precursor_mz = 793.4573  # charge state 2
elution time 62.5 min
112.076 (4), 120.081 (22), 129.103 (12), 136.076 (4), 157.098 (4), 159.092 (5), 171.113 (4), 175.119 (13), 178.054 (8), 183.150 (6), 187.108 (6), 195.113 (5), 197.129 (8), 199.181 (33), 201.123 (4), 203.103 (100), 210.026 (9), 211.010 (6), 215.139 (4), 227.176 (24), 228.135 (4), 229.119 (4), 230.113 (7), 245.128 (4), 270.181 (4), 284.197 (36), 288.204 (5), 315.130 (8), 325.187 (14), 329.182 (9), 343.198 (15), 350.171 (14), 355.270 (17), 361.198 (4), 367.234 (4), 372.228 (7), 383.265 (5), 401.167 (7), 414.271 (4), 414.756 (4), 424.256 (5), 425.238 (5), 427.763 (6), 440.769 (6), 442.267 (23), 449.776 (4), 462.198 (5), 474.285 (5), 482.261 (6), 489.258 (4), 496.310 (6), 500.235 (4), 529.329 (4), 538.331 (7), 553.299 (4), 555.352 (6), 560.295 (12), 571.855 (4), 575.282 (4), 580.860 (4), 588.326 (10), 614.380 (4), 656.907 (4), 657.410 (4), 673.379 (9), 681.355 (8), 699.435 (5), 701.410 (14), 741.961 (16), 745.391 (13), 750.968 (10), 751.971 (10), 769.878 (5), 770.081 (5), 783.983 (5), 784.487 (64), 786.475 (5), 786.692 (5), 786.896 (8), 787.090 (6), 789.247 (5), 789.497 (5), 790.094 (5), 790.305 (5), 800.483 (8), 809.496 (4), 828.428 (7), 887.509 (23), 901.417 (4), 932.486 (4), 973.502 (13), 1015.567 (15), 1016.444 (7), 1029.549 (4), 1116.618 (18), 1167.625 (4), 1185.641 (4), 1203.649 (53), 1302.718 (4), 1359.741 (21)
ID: LLGVSTQSVLNWIR 0.99
PTMs: none
Elemental formula: C72H120N20O20
Theoretical neutral mass: 1584.8988 Da
Matched intensity: 32%
Cleavages seen: 12 of 13
Residues whose order the peaks leave open: none
Labelled peaks: y10 at 1203.65, b3 at 284.20, a2 at 199.18, b2 at 227.18, y7 at 887.51, y12 at 1359.74, y9 at 1116.62, a4 at 355.27, y8 at 1015.57, y5 at 701.41, y1 at 175.12, y4 at 588.33, y6 at 800.48, b4 at 383.27, y2 at 288.20, y3 at 474.29, W immonium at 159.09, y10-H2O at 1185.64, y11 at 1302.72, int LGV at 270.18

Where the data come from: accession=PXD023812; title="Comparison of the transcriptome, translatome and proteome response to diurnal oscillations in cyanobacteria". The specimen is from Synechocystis sp. PCC 6803 substr. GT-I. Sample details: strain: PCC 6803 substrain GT-I; material: cells; medium: BG-11; setting: turbidostat photobioreactor, artificial day-night light regime, 7% CO2. enzyme=trypsin. Measured on Q Exactive HF (HCD).